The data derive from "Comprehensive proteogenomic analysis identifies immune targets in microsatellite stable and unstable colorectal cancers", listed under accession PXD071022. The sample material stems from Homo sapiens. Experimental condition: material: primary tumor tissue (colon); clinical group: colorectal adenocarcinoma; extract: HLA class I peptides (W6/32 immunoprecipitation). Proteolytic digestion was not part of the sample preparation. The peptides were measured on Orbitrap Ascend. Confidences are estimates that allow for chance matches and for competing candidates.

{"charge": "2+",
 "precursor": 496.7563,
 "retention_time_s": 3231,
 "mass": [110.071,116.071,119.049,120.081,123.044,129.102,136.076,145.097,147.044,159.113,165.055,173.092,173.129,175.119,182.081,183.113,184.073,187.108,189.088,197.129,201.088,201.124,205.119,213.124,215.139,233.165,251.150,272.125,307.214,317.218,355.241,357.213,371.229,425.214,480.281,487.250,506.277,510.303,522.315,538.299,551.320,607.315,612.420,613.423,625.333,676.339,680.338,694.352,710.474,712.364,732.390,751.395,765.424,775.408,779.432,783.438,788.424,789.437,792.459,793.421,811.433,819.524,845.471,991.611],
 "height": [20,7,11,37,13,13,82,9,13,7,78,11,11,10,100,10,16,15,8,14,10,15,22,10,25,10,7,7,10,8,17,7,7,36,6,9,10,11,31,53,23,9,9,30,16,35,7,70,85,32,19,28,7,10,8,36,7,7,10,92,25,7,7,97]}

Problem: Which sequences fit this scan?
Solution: STVHISSVY
Certainty: 99%
Alternatives: n/a

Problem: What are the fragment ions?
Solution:
mz,ion
182.081,y1
189.088,b2
425.214,b4
538.299,b5
625.333,b6
712.364,b7
811.433,b8
607.315,b6-H2O
694.352,b7-H2O
793.421,b8-H2O
510.303,a5
783.438,a8
110.071,Imm-H
136.076,Imm-Y